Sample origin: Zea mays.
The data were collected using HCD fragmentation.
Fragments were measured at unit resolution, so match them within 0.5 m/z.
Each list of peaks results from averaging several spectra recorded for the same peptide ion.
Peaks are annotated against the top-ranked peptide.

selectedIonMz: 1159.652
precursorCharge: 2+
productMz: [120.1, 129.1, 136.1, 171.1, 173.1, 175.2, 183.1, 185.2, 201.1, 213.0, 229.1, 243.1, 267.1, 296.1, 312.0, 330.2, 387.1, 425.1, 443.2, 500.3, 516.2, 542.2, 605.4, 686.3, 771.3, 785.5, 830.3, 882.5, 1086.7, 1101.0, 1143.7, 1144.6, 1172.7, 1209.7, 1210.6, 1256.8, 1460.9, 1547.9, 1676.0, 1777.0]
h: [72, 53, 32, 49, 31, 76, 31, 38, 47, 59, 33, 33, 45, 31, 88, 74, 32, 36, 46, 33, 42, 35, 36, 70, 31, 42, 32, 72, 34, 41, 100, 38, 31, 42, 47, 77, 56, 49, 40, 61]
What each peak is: [(175.2, "y1"), (516.2, "y4"), (686.3, "y6"), (785.5, "y7"), (1086.7, "y10"), (1143.7, "y11"), (1256.8, "y12"), (1460.9, "y14"), (1547.9, "y15"), (1676.0, "y17"), (1777.0, "y18"), (330.2, "b3"), (443.2, "b4"), (542.2, "b5"), (213.0, "b2-H2O"), (120.1, "imm. F"), (1144.6, "y11 iso1")]
Best candidate: ETVLVTGASGFIGSTLVGLLLDR, probability 0.99
Formula: C104H176N26O33